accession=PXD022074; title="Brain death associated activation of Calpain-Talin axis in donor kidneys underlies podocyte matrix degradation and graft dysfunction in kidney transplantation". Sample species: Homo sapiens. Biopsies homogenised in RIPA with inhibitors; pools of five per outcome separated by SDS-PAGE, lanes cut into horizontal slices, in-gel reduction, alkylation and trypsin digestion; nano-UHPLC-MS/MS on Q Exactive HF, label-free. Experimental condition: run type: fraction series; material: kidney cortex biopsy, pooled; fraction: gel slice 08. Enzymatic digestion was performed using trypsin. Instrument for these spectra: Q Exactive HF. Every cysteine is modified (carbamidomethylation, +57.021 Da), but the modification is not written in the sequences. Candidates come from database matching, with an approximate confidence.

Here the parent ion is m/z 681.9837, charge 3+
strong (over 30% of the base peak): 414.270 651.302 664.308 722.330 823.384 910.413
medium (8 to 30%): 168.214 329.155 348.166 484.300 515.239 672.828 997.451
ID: RGDWKTDSTSSTASSTSNR (0.90)
Formula: C80H130N28O35
Calculated mass: 2042.9253 Da
Error: +1.9 ppm
Intensity explained: 55%
Cleavages seen: 7 of 18
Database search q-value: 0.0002
Stretches of unproven order: R1-D3, K5-T9, S14-R19
Peak assignments: b3+ at 329.155; b4+ at 515.239; y6+ at 651.302; y7+ at 722.330; y8+ at 823.384; y9+ at 910.413; y10+ at 997.451